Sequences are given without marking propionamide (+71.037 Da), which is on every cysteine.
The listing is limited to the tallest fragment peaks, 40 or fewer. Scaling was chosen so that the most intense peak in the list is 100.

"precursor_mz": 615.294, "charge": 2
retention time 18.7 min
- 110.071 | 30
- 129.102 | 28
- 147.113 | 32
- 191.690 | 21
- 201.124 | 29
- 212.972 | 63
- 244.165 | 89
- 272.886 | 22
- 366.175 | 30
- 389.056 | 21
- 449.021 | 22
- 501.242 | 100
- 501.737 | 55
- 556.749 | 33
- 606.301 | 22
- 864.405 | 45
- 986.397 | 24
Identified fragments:
147.113	y1
244.165	y2
864.405	y7
501.242	y8(2+)
366.175	b3
129.102	y1-H2O
556.749	y9-H2O(2+)
201.124	a2
110.071	Imm-H
ID: VEHESFQEPK (90%)
Modified residues: none | Molecular formula: C54H80N14O19 | Theoretical neutral mass: 1228.5724 Da | Intensity explained: 62% | Bonds covered: 4 of 9 | Source protein: Nectin cell adhesion molecule 2 (NECTIN2, A0A3Q1MRJ9) | Protein's organism: Bos taurus | Measured neutral mass: 1228.573 Da | Order not fixed by the main ion series: V1-E2, E4-E8

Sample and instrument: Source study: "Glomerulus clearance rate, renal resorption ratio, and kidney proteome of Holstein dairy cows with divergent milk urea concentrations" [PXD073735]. This one is from Bos taurus. Experimental condition: strain: German Holstein; material: kidney cortex and medulla; medium: total mixed ration, 15% crude protein. The protein sample was treated with trypsin for digestion. Run on Q Exactive HF.